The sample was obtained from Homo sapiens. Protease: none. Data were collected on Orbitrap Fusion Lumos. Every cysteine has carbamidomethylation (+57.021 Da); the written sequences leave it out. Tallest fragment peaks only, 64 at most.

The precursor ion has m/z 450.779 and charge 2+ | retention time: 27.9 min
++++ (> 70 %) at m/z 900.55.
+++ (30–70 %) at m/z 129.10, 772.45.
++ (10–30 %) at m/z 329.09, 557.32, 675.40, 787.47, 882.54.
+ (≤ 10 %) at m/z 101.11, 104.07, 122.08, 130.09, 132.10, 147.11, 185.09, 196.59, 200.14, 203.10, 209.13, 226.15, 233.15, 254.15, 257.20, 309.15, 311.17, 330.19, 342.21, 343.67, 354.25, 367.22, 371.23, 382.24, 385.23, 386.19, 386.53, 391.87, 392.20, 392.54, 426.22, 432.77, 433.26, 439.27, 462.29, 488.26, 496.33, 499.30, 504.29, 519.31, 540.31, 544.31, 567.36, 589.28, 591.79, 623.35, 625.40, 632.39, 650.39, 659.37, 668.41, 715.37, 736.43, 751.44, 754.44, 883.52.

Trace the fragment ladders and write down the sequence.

Precursor (2+) at m/z 450.779: neutral mass 899.543 Da.

The y ladder begins at 19.018 (water plus a proton) and is read from the C-terminus:
y1 132.10: +113.08 = L/I
y2 233.15: +101.05 = T
y4 462.29: +229.14 = a gap that could be K + T
y5 519.31: +57.02 = G
y? 675.40: +156.09 = a gap that could be R, or G + V
y? 772.45: +97.05 = P
MH+ exceeds the last y ion by 128.10, corresponding to K

Reading from the N-terminal end, the b series starts at a proton (1.007):
b2 226.15: +225.14 = a gap that could be K + P
b? 382.24: +156.09 = a gap that could be R, or G + V
b? 439.27: +57.03 = G
b? 567.36: +128.09 = K
b? 668.41: +101.05 = T
Interval from the last b ion to the full peptide (MH+ less H2O): 214.13 = a gap that could be L/I + T

That gives KP<156.09>GKTTL; these steps do not settle the rest. Any L could be I.

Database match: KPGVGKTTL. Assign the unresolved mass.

156.09 Da is GV, whose residues add up to 156.090.
Calculated mass 899.544 Da; observed 899.543 Da.

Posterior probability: 99%
Annotation: 101.11 is a(1); 132.10 is y(1); 209.13 is b(2)-NH3; 226.15 is b(2); 233.15 is y(2); 254.15 is internal PGV; 311.17 is internal PGVG; 342.21 is internal GVGK; 354.25 is a(4); 382.24 is b(4); 385.23 is b(8)^2; 439.27 is b(5); 462.29 is y(4); 519.31 is y(5); 540.31 is internal PGVGKT; 567.36 is b(6); 650.39 is b(7)-H2O; 668.41 is b(7); 675.40 is y(7); 751.44 is b(8)-H2O; 754.44 is y(8)-H2O; 772.45 is y(8); 900.55 is p